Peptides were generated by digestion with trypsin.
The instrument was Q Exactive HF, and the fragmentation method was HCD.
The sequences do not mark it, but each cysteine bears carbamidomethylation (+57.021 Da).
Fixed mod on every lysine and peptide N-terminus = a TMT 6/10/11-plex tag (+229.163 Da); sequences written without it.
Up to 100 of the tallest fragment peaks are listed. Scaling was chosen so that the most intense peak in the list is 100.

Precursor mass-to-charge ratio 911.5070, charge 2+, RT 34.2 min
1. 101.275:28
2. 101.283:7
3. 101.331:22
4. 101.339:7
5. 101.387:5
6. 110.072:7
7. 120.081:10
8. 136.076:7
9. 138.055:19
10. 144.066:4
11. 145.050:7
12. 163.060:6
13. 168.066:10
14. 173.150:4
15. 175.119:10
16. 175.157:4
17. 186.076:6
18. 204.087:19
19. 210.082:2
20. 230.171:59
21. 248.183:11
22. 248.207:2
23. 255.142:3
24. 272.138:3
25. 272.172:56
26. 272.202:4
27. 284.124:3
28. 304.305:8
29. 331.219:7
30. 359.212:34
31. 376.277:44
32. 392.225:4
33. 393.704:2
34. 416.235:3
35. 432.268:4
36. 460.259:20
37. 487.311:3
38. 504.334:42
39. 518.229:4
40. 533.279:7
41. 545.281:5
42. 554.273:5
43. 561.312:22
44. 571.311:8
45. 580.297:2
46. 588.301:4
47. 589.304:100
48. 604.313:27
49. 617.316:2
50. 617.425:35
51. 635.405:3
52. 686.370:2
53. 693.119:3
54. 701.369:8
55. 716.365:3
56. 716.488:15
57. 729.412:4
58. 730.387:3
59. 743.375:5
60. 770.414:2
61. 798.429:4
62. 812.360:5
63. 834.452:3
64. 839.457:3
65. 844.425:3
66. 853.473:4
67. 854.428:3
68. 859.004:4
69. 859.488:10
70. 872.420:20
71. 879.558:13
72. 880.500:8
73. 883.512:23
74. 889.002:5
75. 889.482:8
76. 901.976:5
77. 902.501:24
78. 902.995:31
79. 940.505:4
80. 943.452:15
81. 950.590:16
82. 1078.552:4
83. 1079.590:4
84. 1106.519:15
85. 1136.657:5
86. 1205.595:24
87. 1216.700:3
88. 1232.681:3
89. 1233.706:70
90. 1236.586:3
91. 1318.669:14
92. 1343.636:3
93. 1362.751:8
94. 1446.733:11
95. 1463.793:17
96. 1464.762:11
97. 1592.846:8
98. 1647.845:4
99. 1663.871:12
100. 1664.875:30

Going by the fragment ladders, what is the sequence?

The 2+ precursor at m/z 911.5070 corresponds to a neutral mass of 1820.999 Da.

y ladder, read from the C-terminal end, beginning with water plus a proton (19.018):
y1 376.277: +357.259 = K(+229.16)
y2 504.334: +128.057 = Q
y3 617.425: +113.091 = L/I
y4 716.488: +99.063 = V
y5 879.558: +163.070 = Y
y6 950.590: +71.032 = A
y 1136.657: +186.067 = possibly W, or A + D, or E + G (order not shown)
y 1233.706: +97.049 = P
y 1362.751: +129.045 = E
y 1463.793: +101.042 = T
From the last y ion up to MH+: 358.21 = E with the terminal +229.16

The b series is read from the N-terminus and starts from a proton (1.007):
b1 359.212: +358.205 = E with the terminal +229.16
b2 460.259: +101.047 = T
b3 589.304: +129.045 = E
b5 743.375: +154.071 = possibly G + P (order not shown)
b6 872.420: +129.045 = E
b7 943.452: +71.032 = A
b8 1106.519: +163.067 = Y
b9 1205.595: +99.076 = V
b10 1318.669: +113.074 = L/I
b11 1446.733: +128.064 = Q
Subtracting water and the last b ion from MH+: 357.26 = K(+229.16)

The complement of y 1136.657 lies 57.02 from b 743.375: G

So the match is ETEPGEAYVIQK, and its mass works out to 1820.993 Da. Telling L from I takes more than these masses.

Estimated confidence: 0.99
Fragment annotation: immonium Y = 136.076 | intact tag = 230.171 | internal-EPG = 284.124 | a1 = 331.219 | b1 = 359.212 | y1 = 376.277 | a2 = 432.268 | b2 = 460.259 | y2-NH3 = 487.311 | y2 = 504.334 | internal-PGEAY = 518.229 | a3 = 561.312 | b3 = 589.304 | y3 = 617.425 | y4 = 716.488 | b5 = 743.375 | a6 = 844.425 | b6 = 872.420 | y5 = 879.558 | parent-H2O 2+ = 902.501 | parent-NH3 2+ = 902.995 | b7 = 943.452 | y6 = 950.590 | b8 = 1106.519 | y8 = 1136.657 | b9 = 1205.595 | y9 = 1233.706 | b10 = 1318.669 | y10 = 1362.751 | b11 = 1446.733 | y11 = 1463.793